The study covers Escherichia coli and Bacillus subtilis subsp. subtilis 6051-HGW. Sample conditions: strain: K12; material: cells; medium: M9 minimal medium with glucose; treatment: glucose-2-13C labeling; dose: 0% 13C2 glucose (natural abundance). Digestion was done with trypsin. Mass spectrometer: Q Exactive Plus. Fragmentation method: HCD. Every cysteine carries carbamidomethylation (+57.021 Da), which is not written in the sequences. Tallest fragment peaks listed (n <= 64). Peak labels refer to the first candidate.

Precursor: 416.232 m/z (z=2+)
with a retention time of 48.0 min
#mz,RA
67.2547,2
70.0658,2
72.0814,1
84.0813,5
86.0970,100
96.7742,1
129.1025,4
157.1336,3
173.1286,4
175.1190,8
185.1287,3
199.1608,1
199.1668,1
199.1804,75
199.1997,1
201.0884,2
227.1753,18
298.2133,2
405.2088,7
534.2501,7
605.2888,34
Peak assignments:
y1 175.1190
y3 405.2088
y4 534.2501
y5 605.2888
b2 227.1753
b3 298.2133
a2 199.1804
internal LA-CO 157.1336
internal LA 185.1287
internal AE 201.0884
L/I immonium 86.0970
Candidate: LLAETER - 50%; LIAETER - 50%